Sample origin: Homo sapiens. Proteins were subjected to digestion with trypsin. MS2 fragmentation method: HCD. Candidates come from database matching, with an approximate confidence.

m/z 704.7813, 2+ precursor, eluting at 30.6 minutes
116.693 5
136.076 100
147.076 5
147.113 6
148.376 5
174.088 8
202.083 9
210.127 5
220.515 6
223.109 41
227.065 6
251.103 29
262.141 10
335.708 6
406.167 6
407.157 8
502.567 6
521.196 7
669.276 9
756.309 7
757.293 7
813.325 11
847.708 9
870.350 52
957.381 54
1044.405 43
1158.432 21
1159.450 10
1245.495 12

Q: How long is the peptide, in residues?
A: 13 residues.

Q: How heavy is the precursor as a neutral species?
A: Take the m/z, subtract 1.00728, multiply what remains by 2, and you get 1407.548 Da.

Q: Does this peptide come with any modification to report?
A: No, nothing to report.

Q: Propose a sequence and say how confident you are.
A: YSNSSGGSYDEDK - confident, 99%

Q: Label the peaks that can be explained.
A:
immonium Y 136.076
y1 147.113
int SN-CO 174.088
int SN 202.083
a2 223.109
b2 251.103
y2 262.141
b5-H2O 521.196
y5 669.276
y6 756.309
y7 813.325
y8 870.350
y9 957.381
y10 1044.405
y11 1158.432
y12 1245.495